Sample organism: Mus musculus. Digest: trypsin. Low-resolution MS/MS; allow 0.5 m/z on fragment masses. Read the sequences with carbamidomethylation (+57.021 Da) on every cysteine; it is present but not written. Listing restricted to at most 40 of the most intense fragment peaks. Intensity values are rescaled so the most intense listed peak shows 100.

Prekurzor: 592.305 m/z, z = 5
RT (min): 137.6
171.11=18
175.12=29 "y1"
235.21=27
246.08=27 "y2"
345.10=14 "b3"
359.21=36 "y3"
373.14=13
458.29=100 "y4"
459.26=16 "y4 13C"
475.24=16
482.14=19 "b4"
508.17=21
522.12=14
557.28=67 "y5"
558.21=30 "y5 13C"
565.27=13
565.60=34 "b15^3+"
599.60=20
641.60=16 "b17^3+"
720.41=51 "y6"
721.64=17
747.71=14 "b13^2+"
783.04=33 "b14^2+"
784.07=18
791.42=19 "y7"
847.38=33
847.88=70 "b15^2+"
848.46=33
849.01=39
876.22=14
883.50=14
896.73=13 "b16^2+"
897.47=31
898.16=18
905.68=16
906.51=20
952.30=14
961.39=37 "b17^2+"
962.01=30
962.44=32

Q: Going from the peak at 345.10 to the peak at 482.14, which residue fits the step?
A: It works out to 137.04, which fits histidine (H) (residue mass 137.06).

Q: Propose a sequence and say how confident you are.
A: KSEHHLYKPQASSAEVEMNAYVVLAR
How sure: 0.99

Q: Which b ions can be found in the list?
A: b3, b4, b13, b14, b15, b16 and b17.

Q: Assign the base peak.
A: The signal at m/z 458.29 is annotated y4: the last 4 residues (VLAR), charge 1+.

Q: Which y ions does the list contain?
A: y1, y2, y3, y4, y5, y6 and y7.